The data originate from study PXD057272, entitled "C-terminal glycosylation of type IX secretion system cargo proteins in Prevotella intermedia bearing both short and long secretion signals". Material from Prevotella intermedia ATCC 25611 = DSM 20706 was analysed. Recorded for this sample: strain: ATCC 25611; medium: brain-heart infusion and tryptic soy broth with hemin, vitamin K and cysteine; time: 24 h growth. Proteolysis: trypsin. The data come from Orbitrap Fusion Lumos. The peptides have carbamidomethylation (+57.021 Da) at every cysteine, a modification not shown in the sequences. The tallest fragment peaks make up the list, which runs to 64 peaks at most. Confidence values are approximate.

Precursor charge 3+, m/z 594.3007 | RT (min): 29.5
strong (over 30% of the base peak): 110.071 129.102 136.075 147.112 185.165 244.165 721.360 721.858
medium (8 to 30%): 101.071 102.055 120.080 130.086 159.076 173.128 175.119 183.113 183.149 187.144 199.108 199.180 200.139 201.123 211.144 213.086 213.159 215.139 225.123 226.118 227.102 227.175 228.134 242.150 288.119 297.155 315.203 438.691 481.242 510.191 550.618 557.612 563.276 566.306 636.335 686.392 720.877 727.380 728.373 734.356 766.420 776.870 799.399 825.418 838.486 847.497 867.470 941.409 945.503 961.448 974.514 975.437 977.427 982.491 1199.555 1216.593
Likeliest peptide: LPEPQAYDTSINHAPK, probability 99%
Molecular formula: C79H121N21O26; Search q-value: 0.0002; Protein: Urocanate hydratase (hutU, A0A2A6EE48); Protein positions: 18-33; Species: Prevotella intermedia; Neutral mass: 1779.880 Da
Peak identities: imm. Q 101.071; imm. E 102.055; imm. H 110.071; y1-H2O 129.102; y1-NH3 130.086; imm. Y 136.075; y1 147.112; a2 183.149; b2 211.144; y2 244.165; int. PQA 297.155; y3 315.203; y13+++ 481.242; y5 566.306; b6 636.335; y13++ 721.360; y13++ iso1 721.858; y7 766.420; y14-H2O++ 776.870; b7 799.399; y8 867.470; y9 982.491; y11-NH3 1199.555; y11 1216.593